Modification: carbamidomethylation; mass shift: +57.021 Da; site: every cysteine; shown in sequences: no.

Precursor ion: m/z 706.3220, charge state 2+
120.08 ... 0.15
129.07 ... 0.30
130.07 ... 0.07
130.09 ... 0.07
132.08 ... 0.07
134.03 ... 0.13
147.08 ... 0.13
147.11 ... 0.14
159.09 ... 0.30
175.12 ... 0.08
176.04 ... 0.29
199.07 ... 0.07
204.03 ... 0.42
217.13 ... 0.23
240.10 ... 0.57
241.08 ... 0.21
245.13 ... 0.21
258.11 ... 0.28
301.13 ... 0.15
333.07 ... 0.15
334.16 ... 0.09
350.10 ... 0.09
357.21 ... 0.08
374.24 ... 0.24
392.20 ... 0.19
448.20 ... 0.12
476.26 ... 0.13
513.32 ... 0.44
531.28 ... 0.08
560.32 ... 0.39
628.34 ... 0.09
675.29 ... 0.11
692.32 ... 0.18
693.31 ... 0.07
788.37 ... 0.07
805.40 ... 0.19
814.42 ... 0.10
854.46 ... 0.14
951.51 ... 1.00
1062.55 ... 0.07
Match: [Carbamyl]-CEQPFFWNIK (0.90)
PTMs: carbamylation on the N-terminus | Monoisotopic mass: 1410.6391 Da | Precursor mass error: -6.8 ppm | Matched intensity: 43% | Cleavages seen: 5 of 9 | Source protein: WD repeat and FYVE domain-containing protein 1 (WDFY1, Q8IWB7) | Residues: 290-299 | Neutral mass: 1410.629 Da
Annotation:
mz,ion
120.08,F immonium
130.09,y1-NH3
147.11,y1
159.09,W immonium
357.21,y3-NH3
374.24,y3
392.20,PFF internal
448.20,FWN internal
476.26,y7++
560.32,y4
692.32,PFFWN internal
805.40,PFFWNI internal
854.46,y6
951.51,y7
1062.55,y8-NH3

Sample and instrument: Taxonomy: Homo sapiens. Protease: trypsin. Method used for fragmentation: HCD.